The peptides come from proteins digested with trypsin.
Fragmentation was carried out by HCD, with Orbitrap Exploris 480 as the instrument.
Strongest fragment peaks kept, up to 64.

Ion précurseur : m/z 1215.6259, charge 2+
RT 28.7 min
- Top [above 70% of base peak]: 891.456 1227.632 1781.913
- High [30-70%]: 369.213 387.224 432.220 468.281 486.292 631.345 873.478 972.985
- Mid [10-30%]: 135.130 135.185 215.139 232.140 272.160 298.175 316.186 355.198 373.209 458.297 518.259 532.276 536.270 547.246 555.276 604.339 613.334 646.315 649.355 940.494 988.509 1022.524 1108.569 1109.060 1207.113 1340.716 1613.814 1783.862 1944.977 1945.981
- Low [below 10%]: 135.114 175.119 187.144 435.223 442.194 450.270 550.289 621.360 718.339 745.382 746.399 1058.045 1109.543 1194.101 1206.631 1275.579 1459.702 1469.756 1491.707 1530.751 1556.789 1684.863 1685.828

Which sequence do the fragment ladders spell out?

Precursor (2+) at m/z 1215.6259: neutral mass 2429.237 Da.

In the y series, reading runs from the C-terminus and begins at water plus a proton (19.018):
y1 175.119: +156.101 = R
y2 232.140: +57.021 = G
y4 432.220: +200.080 = a gap (could be A + E, or C + P, in either order)
y5 547.246: +115.026 = D
y6 646.315: +99.069 = V
y7 745.382: +99.067 = V
y8 873.478: +128.096 = K
y9 988.509: +115.031 = D
y? 1227.632: +239.123 = an open gap
y? 1340.716: +113.084 = L/I
y? 1469.756: +129.040 = E
y? 1556.789: +87.033 = S
y? 1613.814: +57.025 = G
y? 1684.863: +71.049 = A
y? 1781.913: +97.050 = P
y? 1944.977: +163.064 = Y
Delta mass, final y ion to intact peptide (MH+): 485.27 = an open gap

b ladder as read from the N-terminus, with a proton (1.007) as the base:
b2 215.139: +214.132 = a gap (could be L/I + T, in either order)
b3 316.186: +101.047 = T
b4 387.224: +71.038 = A
b5 486.292: +99.068 = V
b6 649.355: +163.063 = Y

Combined: <gap 214.132>TAVYPAGSEL<gap 239.123>DKVVD<gap 200.080>GR. These steps give only the mass of each gap. L stands for leucine or isoleucine, which have the same mass.

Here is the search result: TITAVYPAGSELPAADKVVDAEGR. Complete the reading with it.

214.132 Da is TI, whose residues add up to 214.132.
239.123 Da is PAA, whose residues add up to 239.127.
200.080 Da is AE, whose residues add up to 200.080.
The peptide's calculated mass is 2429.244 Da.

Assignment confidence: high
Peak labels:
891.456: y18(2+)
1781.913: y18
1227.632: y12
486.292: b5
972.985: y19(2+)
387.224: b4
369.213: b4-H2O
468.281: b5-H2O
432.220: y4
631.345: b6-H2O
873.478: y8
1207.113: parent-NH3(2+)
1945.981: y19 isotope
649.355: b6
1340.716: y13
555.276: PAGSEL internal
458.297: a5
1944.977: y19
272.160: TAV internal
1613.814: y16
215.139: b2
646.315: y6
547.246: y5
316.186: b3
1108.569: y22(2+)
232.140: y2
298.175: b3-H2O
1022.524: y20(2+)
988.509: y9
442.194: PAGSE internal
187.144: a2
745.382: y7
621.360: a6
1058.045: y21(2+)
1556.789: y15
1469.756: y14
1684.863: y17
435.223: TAVY internal
1206.631: parent-H2O(2+)
175.119: y1